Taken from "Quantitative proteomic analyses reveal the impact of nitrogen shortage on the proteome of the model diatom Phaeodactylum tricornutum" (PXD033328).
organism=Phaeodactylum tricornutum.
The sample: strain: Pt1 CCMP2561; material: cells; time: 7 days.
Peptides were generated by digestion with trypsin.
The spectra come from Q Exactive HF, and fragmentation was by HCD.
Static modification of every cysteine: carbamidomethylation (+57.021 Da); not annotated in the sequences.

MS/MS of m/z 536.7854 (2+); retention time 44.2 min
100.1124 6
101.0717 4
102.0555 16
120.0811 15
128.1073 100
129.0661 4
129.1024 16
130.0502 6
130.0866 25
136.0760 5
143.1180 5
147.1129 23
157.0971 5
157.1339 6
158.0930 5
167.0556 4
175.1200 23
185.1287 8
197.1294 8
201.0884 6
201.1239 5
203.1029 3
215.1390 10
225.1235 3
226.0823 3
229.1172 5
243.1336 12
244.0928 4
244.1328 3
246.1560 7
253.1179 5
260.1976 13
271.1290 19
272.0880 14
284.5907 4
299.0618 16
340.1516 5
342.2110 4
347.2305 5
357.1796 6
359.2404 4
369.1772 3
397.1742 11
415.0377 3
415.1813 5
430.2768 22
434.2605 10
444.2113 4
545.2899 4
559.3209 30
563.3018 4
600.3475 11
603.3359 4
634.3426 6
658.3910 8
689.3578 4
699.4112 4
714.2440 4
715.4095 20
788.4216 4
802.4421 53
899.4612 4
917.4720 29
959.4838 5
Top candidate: [+42.0106]-IDSGVEAIAR (0.85)
PTMs: acetylation on the N-terminus
Calculated monoisotopic mass: 1071.5560 Da
Precursor error: +0.2 ppm
Protein's organism: Phaeodactylum tricornutum
Precursor neutral mass: 1071.556 Da
Residues the ladder does not order: none
Peak identities:
mz,ion
102.0555,immonium E
128.1073,a1
129.1024,internal-GV-CO
157.0971,internal-GV
157.1339,internal-AI-CO
158.0930,y1-NH3
175.1200,y1
185.1287,internal-AI
201.0884,internal-EA
201.1239,internal-VE-CO
229.1172,internal-VE
243.1336,a2
246.1560,y2
253.1179,b2-H2O
271.1290,b2
340.1516,b3-H2O
342.2110,y3-NH3
357.1796,internal-GVEA
359.2404,y3
397.1742,b4-H2O
415.1813,b4
430.2768,y4
559.3209,y5
658.3910,y6
715.4095,y7
802.4421,y8
899.4612,y9-H2O
917.4720,y9